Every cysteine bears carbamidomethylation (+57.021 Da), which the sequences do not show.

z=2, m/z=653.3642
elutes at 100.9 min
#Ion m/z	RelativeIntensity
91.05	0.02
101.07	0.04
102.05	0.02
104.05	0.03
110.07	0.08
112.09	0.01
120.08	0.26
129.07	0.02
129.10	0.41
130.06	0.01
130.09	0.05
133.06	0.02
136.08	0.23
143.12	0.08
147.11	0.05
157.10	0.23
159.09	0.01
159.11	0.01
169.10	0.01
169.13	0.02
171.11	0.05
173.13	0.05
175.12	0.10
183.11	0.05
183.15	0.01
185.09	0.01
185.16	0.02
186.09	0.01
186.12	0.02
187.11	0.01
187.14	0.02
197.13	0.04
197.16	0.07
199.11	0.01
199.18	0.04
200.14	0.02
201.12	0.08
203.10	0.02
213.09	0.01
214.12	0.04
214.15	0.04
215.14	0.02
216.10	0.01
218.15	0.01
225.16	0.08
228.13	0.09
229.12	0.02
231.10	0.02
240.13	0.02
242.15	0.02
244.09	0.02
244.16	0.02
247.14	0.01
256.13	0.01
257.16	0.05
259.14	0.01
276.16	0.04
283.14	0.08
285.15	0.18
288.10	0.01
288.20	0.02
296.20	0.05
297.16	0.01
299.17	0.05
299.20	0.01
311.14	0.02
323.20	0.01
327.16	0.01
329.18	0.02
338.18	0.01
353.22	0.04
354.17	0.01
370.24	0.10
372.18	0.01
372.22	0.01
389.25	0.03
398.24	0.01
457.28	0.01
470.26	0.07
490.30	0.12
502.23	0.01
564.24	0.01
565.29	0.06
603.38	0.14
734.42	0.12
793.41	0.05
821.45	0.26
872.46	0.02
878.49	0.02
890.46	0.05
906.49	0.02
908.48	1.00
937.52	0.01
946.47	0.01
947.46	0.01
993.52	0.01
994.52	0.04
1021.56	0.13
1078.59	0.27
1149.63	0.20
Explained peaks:
175.12 → y1 +R
276.16 → y2 +T
389.25 → y3 +L
490.30 → y4 +T
603.38 → y5 +L
734.42 → y6 +M
821.45 → y7 +S
908.48 → y8 +S
1021.56 → y9 +I
1078.59 → y10 +G
1149.63 → y11 +A
157.10 → b2 +GV
228.13 → b3 +A
285.15 → b4 +G
398.24 → b5 +I
259.14 → y2-NH3
372.22 → y3-NH3
129.10 → a2
200.14 → a3
257.16 → a4
370.24 → a5
101.07 → AG-CO internal
129.07 → AG internal
143.12 → VA-CO internal
171.11 → VA internal
173.13 → IS-CO internal
183.11 → IS-H2O internal
187.14 → LT-CO internal
197.13 → LT-H2O internal
201.12 → IS internal
215.14 → LT internal
242.15 → AGI internal
329.18 → AGIS internal
104.05 → M immonium
112.09 → R-NH3 immonium
Sequence: GVAGISSMLTLTR [firm]
PTMs: none; Precursor mass error: +1.2 ppm; Bond coverage: 11 of 12; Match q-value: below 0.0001; Precursor neutral mass: 1304.714 Da; Order not shown by the fragments: G1-V2

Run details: Sample source (organism): Mytilus edulis. The sample was digested using trypsin. MS used: Q Exactive.